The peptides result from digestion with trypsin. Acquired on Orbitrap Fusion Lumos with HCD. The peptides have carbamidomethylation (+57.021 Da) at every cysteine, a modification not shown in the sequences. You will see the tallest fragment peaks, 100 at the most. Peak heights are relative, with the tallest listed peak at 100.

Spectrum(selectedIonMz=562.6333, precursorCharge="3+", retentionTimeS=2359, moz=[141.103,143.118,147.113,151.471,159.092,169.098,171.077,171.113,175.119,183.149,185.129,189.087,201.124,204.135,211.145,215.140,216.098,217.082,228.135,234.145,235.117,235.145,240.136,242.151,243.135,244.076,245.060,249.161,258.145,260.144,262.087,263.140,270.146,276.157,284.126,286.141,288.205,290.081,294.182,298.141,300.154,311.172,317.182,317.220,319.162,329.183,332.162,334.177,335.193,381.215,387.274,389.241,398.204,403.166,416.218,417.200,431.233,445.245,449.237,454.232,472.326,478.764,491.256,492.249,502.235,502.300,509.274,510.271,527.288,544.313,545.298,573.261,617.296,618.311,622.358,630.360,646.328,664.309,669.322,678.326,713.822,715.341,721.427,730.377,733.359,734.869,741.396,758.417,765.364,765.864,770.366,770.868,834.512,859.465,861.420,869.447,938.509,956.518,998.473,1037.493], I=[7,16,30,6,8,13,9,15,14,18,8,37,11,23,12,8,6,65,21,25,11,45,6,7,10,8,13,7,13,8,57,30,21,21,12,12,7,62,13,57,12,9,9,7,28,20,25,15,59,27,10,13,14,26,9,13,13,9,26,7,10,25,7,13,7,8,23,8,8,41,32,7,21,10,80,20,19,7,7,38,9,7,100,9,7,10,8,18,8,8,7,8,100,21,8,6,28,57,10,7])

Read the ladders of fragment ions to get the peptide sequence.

Precursor m/z 562.6333, charge 3+, neutral mass 1684.878 Da.

y series, C-terminal residue first, counted from water plus a proton (19.018):
y1 175.119: +156.101 = R
y2 288.205: +113.086 = L/I
y3 387.274: +99.069 = V
y4 502.300: +115.026 = D
y5 630.360: +128.060 = Q
y6 758.417: +128.057 = Q
y7 859.465: +101.048 = T
y8 956.518: +97.053 = P
MH+ - last y ion: 729.37 = a gap, left open

We read the b series from the N-terminus, starting from a proton (1.007):
b2 171.113: +170.106 = a gap that may be A + V, or G + L/I (this step gives no order)
b3 286.141: +115.028 = D
b5 454.232: +168.091 = a gap that may be A + P (this step gives no order)
b6 617.296: +163.064 = Y
b7 730.377: +113.081 = L/I

So far the sequence reads [170.106 Da]D[168.091 Da]YLPTQQDVLR, with masses in place of the unread parts. Each L may be isoleucine.

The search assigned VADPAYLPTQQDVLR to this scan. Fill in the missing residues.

- VA: calculated 170.106, observed 170.106
- PA: calculated 168.090, observed 168.091
Whole peptide: calculated 1684.878 Da, measured 1684.878.

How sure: secure, 99%
Peak labels: 956.518 y8, 938.509 y8-H2O, 478.764 y8 2+, 617.296 b6, 859.465 y7, 630.360 y5, 758.417 y6, 143.118 a2, 171.113 b2, 175.119 y1, 258.145 a3, 286.141 b3, 387.274 y3, 730.377 b7, 502.300 y4, 741.396 y6-NH3, 454.232 b5, 288.205 y2